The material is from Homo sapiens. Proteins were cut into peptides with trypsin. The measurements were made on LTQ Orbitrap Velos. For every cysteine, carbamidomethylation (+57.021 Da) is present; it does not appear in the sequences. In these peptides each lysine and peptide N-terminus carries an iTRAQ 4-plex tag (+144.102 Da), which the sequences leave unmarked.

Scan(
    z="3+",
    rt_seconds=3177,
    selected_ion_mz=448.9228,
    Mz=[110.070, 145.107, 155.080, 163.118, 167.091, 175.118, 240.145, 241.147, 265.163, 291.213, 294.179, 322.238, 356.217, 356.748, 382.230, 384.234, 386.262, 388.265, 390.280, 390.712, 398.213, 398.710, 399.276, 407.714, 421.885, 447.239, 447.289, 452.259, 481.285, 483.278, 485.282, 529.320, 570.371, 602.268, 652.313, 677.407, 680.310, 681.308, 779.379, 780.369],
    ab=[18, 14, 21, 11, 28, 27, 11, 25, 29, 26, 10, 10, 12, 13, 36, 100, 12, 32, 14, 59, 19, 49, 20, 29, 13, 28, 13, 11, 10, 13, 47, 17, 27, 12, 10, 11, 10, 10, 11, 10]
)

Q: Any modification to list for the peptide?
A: Yes, modified as follows: phosphorylation on S8.

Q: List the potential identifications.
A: APAPPVLS[+79.9663]PK [0.99]

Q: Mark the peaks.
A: 145.107 cleaved tag | 291.213 y1 | 294.179 internal PPV | 384.234 b3 | 388.265 y2 | 481.285 b4 | 570.371 y4-H3PO4 | 677.407 b6